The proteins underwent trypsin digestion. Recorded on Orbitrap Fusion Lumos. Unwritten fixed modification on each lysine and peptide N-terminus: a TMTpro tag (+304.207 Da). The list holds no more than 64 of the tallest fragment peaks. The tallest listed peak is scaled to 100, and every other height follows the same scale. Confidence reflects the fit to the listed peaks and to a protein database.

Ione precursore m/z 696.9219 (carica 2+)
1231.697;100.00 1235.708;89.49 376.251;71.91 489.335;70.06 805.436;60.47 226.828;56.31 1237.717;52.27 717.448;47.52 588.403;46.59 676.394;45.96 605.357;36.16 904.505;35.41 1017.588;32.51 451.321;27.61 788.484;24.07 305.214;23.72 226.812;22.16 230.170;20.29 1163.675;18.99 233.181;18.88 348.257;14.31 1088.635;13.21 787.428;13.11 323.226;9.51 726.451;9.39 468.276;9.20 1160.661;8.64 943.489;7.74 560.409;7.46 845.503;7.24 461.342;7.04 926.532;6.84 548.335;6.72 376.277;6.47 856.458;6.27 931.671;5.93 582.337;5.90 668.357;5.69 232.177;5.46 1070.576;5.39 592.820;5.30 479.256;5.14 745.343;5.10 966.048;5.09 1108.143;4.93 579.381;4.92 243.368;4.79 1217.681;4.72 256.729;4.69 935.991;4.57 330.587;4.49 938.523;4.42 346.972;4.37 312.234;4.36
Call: ALVEAGN(-nh3)K
Est. probability: 90%
Precursor mass error: +1.6 ppm
Intensity explained: 51%
Backbone bonds with an ion: 7 of 7
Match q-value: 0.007
Organism: Bdellovibrio bacteriovorus
Precursor neutral mass: 1391.829 Da
Assigned peaks:
mz,ion
451.321,y1
548.335,y2
605.357,y3
676.394,y4
805.436,y5
904.505,y6
1017.588,y7
376.251,b1
489.335,b2
588.403,b3
717.448,b4
788.484,b5
845.503,b6
787.428,y5-18
348.257,a1
461.342,a2
560.409,a3
305.214,tag ion